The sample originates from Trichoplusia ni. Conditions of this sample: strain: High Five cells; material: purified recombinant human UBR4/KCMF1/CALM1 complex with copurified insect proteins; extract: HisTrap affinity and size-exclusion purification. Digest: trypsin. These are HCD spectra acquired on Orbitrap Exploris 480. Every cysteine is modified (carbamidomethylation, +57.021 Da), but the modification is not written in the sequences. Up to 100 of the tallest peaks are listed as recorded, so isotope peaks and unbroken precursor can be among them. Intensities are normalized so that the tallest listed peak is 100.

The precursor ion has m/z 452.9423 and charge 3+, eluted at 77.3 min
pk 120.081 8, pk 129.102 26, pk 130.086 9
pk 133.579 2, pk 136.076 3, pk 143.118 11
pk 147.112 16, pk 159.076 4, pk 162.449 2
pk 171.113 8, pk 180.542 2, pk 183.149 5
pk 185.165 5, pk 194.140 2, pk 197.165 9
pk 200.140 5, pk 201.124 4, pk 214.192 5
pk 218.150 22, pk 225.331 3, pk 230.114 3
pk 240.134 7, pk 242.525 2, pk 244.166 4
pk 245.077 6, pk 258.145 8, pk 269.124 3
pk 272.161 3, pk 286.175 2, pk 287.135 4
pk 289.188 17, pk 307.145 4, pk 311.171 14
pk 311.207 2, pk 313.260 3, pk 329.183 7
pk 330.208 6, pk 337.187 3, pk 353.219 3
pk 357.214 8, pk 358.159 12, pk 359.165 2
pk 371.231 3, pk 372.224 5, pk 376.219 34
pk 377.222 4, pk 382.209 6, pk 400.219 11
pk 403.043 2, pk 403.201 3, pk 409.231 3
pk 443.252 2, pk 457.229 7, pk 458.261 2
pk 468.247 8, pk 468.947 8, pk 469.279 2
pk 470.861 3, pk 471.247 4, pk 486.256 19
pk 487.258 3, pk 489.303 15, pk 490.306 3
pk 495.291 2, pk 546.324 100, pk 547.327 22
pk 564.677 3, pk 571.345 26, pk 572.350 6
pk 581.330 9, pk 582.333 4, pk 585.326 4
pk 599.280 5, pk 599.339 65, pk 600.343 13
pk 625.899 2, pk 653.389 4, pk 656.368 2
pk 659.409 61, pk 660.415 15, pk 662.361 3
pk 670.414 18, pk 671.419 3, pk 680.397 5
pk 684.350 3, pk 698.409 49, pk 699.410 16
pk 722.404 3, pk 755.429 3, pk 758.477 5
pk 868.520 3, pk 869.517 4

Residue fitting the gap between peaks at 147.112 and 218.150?
Subtraction gives 71.038, which matches the residue mass of alanine (A) (71.037).

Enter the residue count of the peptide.
Residue count: 13.

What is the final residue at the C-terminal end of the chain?
The residue is lysine (K).

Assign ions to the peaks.
129.102: y1-H2O; 130.086: y1-NH3; 143.118: int(LG-CO); 147.112: y1; 159.076: int(SA); 171.113: int(LG); 200.140: y2-H2O; 201.124: y2-NH3; 214.192: a2; 218.150: y2; 230.114: int(SAA); 240.134: int(GLS-H2O); 245.077: int(DE); 258.145: int(GLS); 272.161: y3-NH3; 289.188: y3; 329.183: int(GLSA); 330.208: y7 2+; 357.214: b3; 358.159: int(LDE); 359.165: int(LDE) M+1; 371.231: y8-NH3 2+; 376.219: y4; 377.222: y4 M+1; 457.229: int(DEIV); 458.261: a4; 468.247: b4-H2O; 471.247: int(LDEI); 486.256: b4; 487.258: b4 M+1; 489.303: y5; 490.306: y5 M+1; 546.324: y6; 547.327: y6 M+1; 571.345: a5; 572.350: a5 M+1; 581.330: b5-H2O; 582.333: b5-H2O M+1; 599.339: b5; 600.343: b5 M+1; 659.409: y7; 660.415: y7 M+1; 670.414: a6; 671.419: a6 M+1; 680.397: b6-H2O; 698.409: b6; 699.410: b6 M+1; 758.477: y8; 868.520: b8

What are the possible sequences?
KLDEIVLGLSAAK (very high, 99%)

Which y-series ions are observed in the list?
y1, y2, y3, y4, y5, y6, y7 and y8.